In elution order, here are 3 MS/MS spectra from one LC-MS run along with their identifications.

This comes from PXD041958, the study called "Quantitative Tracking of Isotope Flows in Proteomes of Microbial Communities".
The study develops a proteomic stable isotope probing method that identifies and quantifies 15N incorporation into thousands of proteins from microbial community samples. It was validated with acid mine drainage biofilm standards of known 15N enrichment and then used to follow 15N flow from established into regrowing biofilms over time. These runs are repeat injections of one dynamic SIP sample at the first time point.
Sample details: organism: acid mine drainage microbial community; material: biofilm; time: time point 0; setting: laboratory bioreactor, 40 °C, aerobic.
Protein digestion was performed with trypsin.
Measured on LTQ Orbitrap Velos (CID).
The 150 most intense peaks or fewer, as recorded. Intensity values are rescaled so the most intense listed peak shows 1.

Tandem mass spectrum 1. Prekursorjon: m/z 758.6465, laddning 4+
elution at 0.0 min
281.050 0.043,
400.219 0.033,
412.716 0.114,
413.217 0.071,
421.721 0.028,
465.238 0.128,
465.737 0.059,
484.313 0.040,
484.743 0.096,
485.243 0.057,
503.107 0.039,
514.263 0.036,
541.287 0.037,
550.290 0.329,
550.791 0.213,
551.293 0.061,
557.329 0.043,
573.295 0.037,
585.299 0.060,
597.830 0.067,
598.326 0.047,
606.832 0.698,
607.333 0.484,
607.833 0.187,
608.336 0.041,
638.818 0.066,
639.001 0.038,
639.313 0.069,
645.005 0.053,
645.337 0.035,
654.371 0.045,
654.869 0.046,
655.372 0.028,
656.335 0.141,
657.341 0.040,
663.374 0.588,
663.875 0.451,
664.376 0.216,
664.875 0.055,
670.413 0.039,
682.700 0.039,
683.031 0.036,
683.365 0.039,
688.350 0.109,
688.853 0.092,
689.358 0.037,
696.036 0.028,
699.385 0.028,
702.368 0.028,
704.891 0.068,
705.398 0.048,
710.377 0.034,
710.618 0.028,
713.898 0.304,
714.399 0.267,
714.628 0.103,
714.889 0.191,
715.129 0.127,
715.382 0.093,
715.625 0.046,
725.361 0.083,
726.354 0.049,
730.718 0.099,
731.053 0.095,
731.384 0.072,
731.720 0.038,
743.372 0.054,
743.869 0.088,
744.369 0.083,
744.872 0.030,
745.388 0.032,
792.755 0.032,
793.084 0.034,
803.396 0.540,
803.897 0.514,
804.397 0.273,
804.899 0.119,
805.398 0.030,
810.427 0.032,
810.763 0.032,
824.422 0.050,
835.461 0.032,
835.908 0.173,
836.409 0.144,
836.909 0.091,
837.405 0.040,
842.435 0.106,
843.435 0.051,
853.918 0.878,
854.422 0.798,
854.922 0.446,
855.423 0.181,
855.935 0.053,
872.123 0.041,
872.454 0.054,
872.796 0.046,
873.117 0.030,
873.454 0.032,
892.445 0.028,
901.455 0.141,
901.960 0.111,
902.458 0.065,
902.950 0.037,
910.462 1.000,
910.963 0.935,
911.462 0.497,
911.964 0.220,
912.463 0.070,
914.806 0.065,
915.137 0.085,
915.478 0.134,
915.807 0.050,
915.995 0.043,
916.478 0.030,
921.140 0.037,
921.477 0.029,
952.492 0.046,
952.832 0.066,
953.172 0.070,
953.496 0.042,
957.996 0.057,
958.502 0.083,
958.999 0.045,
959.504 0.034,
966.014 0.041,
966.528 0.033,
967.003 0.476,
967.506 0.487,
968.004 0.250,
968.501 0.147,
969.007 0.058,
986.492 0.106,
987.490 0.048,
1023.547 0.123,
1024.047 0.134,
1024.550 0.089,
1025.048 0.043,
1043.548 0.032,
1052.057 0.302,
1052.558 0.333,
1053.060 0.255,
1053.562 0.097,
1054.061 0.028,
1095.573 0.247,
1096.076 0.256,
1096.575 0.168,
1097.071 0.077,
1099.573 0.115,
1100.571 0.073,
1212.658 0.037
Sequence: SALQNAASVSGLLLTTEVMICDIPEKEAK
Reliability: very high, 99%
Monoisotopic mass: 3030.5617 Da
Marked peaks:
400.22: b4
514.26: b5
573.30: y10 2+
585.30: b6
638.82: y11 2+
639.31: b7-NH3
645.01: y17 3+
645.34: y17 3+ isotope
656.34: b7
657.34: b7 isotope
682.70: y18 3+
683.03: y18 3+ isotope
683.37: y18 3+ 2nd isotope
688.35: y12 2+
688.85: y12 2+ isotope
689.36: y12 2+ 2nd isotope
725.36: b8-H2O
730.72: y20 3+
731.05: y20 3+ isotope
731.38: y20 3+ 2nd isotope
731.72: y20 3+ 3rd isotope
743.37: b8
743.87: y13-H2O 2+
744.37: y13-H2O 2+ isotope
744.87: y13-H2O 2+ 2nd isotope
792.76: y22 3+
793.08: y22 3+ isotope
803.40: y14 2+
803.90: y14 2+ isotope
804.40: y14 2+ 2nd isotope
804.90: y14 2+ 3rd isotope
824.42: b9-H2O
842.44: b9
843.44: b9 isotope
853.92: y15 2+
854.42: y15 2+ isotope
854.92: y15 2+ 2nd isotope
855.42: y15 2+ 3rd isotope
901.46: y16-H2O 2+
901.96: y16-H2O 2+ isotope
902.46: y16-H2O 2+ 2nd isotope
910.46: y16 2+
910.96: y16 2+ isotope
911.46: y16 2+ 2nd isotope
911.96: y16 2+ 3rd isotope
958.00: y17-H2O 2+
958.50: y27 3+
967.00: y17 2+
967.51: y17 2+ isotope
968.00: y17 2+ 2nd isotope
968.50: y17 2+ 3rd isotope
986.49: b11
987.49: b11 isotope
1023.55: y18 2+
1024.05: y18 2+ isotope
1024.55: y18 2+ 2nd isotope
1025.05: y18 2+ 3rd isotope
1043.55: y19-NH3 2+
1052.06: y19 2+
1052.56: y19 2+ isotope
1053.06: y19 2+ 2nd isotope
1053.56: y19 2+ 3rd isotope
1095.57: y20 2+
1096.08: y20 2+ isotope
1096.58: y20 2+ 2nd isotope
1097.07: y20 2+ 3rd isotope
1099.57: b12
1100.57: b12 isotope
1212.66: b13

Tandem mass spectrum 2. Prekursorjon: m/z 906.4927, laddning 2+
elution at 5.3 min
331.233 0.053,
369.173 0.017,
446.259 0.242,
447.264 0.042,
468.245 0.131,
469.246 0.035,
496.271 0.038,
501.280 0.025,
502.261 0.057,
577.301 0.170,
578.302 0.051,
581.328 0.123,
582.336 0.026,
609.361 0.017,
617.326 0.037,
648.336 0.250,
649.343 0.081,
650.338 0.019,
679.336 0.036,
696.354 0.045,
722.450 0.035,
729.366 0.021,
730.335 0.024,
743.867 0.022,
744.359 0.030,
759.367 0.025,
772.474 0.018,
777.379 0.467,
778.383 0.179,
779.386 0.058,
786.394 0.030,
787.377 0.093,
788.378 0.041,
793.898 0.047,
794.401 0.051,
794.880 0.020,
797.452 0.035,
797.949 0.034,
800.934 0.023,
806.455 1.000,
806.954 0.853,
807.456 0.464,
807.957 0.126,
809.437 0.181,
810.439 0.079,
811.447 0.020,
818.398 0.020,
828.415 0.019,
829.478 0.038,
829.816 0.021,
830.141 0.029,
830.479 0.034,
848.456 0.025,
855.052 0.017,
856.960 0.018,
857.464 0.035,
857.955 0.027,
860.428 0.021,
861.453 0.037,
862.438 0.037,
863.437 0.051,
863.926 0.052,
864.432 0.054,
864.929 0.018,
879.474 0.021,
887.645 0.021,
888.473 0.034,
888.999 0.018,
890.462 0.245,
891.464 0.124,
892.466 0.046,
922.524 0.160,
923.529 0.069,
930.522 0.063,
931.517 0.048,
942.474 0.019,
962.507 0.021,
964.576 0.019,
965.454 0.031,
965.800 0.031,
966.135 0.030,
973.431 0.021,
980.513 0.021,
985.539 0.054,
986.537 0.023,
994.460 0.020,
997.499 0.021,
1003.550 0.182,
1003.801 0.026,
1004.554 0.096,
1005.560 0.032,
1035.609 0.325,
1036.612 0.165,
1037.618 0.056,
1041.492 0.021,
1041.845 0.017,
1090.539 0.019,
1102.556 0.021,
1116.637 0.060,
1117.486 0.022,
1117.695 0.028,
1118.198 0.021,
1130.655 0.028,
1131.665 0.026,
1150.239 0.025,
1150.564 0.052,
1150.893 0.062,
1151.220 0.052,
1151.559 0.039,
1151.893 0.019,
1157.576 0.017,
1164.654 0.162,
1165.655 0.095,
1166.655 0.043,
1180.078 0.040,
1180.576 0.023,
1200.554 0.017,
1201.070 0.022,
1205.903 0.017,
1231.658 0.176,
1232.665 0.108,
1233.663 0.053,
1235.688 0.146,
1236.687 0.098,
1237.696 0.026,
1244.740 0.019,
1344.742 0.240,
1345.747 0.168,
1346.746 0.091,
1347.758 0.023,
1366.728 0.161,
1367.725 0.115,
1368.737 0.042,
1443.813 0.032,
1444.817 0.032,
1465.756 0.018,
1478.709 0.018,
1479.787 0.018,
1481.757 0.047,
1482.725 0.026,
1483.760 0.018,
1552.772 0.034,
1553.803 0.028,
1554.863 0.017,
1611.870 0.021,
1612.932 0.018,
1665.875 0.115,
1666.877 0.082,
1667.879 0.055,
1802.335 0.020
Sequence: AEPAVIDIILEAMDALK
Reliability: very high, 99%
Monoisotopic mass: 1810.9750 Da
Marked peaks:
331.23: y3
369.17: b4
446.26: y4
447.26: y4 isotope
468.25: b5
469.25: b5 isotope
577.30: y5
578.30: y5 isotope
581.33: b6
582.34: b6 isotope
609.36: internal-PAVIDI
648.34: y6
649.34: y6 isotope
696.35: b7
759.37: y7-H2O
777.38: y7
778.38: y7 isotope
779.39: y7 2nd isotope
797.45: y15-H2O 2+
797.95: y15-H2O 2+ isotope
806.46: y15 2+
806.95: y15 2+ isotope
807.46: y15 2+ 2nd isotope
807.96: y15 2+ 3rd isotope
809.44: b8
810.44: b8 isotope
811.45: b8 2nd isotope
890.46: y8
891.46: y8 isotope
892.47: y8 2nd isotope
922.52: b9
923.53: b9 isotope
985.54: y9-H2O
986.54: y9-H2O isotope
1003.55: y9
1004.55: y9 isotope
1005.56: y9 2nd isotope
1035.61: b10
1036.61: b10 isotope
1037.62: b10 2nd isotope
1116.64: y10
1164.65: b11
1165.66: b11 isotope
1166.66: b11 2nd isotope
1231.66: y11
1232.67: y11 isotope
1233.66: y11 2nd isotope
1235.69: b12
1236.69: b12 isotope
1237.70: b12 2nd isotope
1344.74: y12
1345.75: y12 isotope
1346.75: y12 2nd isotope
1347.76: y12 3rd isotope
1366.73: b13
1367.73: b13 isotope
1368.74: b13 2nd isotope
1443.81: y13
1444.82: y13 isotope
1481.76: b14
1665.88: b16
1666.88: b16 isotope
1667.88: b16 2nd isotope

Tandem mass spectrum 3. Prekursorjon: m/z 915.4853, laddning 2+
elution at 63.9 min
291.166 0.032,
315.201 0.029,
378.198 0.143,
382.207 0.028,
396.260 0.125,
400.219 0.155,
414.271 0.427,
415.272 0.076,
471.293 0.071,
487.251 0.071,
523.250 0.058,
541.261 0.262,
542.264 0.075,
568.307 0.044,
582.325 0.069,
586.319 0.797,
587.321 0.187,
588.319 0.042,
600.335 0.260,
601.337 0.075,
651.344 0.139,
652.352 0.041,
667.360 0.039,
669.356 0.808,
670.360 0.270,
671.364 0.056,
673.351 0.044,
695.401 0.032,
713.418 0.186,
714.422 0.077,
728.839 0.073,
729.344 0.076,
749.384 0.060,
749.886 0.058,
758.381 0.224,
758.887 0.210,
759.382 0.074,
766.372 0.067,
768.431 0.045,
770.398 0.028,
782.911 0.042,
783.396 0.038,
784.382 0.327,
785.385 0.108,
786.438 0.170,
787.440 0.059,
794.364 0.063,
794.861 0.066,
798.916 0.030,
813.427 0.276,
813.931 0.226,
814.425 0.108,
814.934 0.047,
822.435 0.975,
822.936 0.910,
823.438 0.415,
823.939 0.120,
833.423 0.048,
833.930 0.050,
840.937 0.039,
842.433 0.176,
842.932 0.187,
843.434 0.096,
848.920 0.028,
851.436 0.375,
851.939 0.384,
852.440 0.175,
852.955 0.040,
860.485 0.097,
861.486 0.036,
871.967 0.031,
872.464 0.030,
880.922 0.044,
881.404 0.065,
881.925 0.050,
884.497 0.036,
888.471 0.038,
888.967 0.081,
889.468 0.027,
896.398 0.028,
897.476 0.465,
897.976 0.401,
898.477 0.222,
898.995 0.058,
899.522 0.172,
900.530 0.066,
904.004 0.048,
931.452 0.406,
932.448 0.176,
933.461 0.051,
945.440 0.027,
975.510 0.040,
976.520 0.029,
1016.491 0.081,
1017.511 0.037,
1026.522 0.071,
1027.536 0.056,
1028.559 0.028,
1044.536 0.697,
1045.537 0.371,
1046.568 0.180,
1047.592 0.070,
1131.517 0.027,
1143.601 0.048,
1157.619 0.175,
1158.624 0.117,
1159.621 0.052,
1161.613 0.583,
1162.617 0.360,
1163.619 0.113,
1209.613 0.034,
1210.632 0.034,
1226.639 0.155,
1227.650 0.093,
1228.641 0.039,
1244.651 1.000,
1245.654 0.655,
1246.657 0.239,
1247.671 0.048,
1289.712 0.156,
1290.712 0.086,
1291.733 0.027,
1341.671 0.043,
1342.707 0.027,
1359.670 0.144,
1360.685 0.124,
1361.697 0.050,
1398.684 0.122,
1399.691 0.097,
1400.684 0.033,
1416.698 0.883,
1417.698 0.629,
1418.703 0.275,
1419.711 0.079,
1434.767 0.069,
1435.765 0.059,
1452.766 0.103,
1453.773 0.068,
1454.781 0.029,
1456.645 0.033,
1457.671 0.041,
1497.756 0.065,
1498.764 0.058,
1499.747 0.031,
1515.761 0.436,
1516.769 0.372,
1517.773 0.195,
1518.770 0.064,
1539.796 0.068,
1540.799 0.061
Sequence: SVKVGDSILFDKYSGSK
Reliability: very high, 99%
Monoisotopic mass: 1828.9571 Da
Marked peaks:
291.17: y3
315.20: b3
378.20: y4
396.26: b4-H2O
400.22: internal-KVGD
414.27: b4
415.27: b4 isotope
471.29: b5
523.25: y5-H2O
541.26: y5
542.26: y5 isotope
568.31: b6-H2O
586.32: b6
587.32: b6 isotope
588.32: b6 2nd isotope
651.34: y6-H2O
652.35: y6-H2O isotope
669.36: y6
670.36: y6 isotope
671.36: y6 2nd isotope
673.35: b7
749.38: y14-H2O 2+
749.89: y14-H2O 2+ isotope
758.38: y14 2+
758.89: y14 2+ isotope
766.37: y7-H2O
768.43: b8-H2O
770.40: b14 2+
784.38: y7
785.39: y7 isotope
786.44: b8
787.44: b8 isotope
798.92: b15 2+
813.43: y15-H2O 2+
813.93: y15-H2O 2+ isotope
814.43: y15-H2O 2+ 2nd isotope
814.93: y15-H2O 2+ 3rd isotope
822.44: y15 2+
822.94: y15 2+ isotope
823.44: y15 2+ 2nd isotope
823.94: y15 2+ 3rd isotope
833.42: b16-H2O 2+
833.93: b16-H2O 2+ isotope
842.43: b16 2+
842.93: b16 2+ isotope
843.43: b16 2+ 2nd isotope
871.97: y16 2+
872.46: y16 2+ isotope
899.52: b9
900.53: b9 isotope
931.45: y8
932.45: y8 isotope
1026.52: y9-H2O
1044.54: y9
1045.54: y9 isotope
1143.60: b11-H2O
1157.62: y10
1158.62: y10 isotope
1159.62: y10 2nd isotope
1161.61: b11
1162.62: b11 isotope
1163.62: b11 2nd isotope
1226.64: y11-H2O
1227.65: y11-H2O isotope
1244.65: y11
1245.65: y11 isotope
1246.66: y11 2nd isotope
1247.67: y11 3rd isotope
1289.71: b12
1290.71: b12 isotope
1341.67: y12-H2O
1359.67: y12
1360.69: y12 isotope
1361.70: y12 2nd isotope
1398.68: y13-H2O
1399.69: y13-H2O isotope
1400.68: y13-H2O 2nd isotope
1416.70: y13
1417.70: y13 isotope
1418.70: y13 2nd isotope
1419.71: y13 3rd isotope
1434.77: b13-H2O
1435.77: b13-H2O isotope
1452.77: b13
1453.77: b13 isotope
1454.78: b13 2nd isotope
1497.76: y14-H2O
1498.76: y14-H2O isotope
1515.76: y14
1516.77: y14 isotope
1517.77: y14 2nd isotope
1518.77: y14 3rd isotope
1539.80: b14
1540.80: b14 isotope